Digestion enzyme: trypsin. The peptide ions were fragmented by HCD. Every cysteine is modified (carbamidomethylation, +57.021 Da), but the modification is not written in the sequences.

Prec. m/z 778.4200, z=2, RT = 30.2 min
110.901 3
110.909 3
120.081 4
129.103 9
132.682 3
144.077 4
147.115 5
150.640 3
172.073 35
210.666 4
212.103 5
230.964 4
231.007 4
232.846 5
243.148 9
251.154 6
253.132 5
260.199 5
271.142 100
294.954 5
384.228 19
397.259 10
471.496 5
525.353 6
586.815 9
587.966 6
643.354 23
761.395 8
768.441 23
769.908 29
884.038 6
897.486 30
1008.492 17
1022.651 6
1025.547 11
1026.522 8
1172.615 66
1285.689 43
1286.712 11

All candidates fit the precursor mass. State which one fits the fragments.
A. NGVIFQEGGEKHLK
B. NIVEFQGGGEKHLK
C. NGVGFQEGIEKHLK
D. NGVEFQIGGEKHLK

A, sequence NGVIFQEGGEKHLK. The number of matched b and y ions is 13 for A, 5 for B, 8 for C and 9 for D.

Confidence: 0.99
What each peak is: 120.081 -> F immonium; 129.103 -> y1-18; 144.077 -> a2; 147.115 -> y1; 172.073 -> b2; 243.148 -> a3; 251.154 -> internal HL; 253.132 -> b3-18; 260.199 -> y2; 271.142 -> b3; 384.228 -> b4; 397.259 -> y3; 525.353 -> y4; 586.815 -> y10^2; 643.354 -> y11^2; 768.441 -> y7; 769.908 -> precursor-17^2; 897.486 -> y8; 1025.547 -> y9; 1172.615 -> y10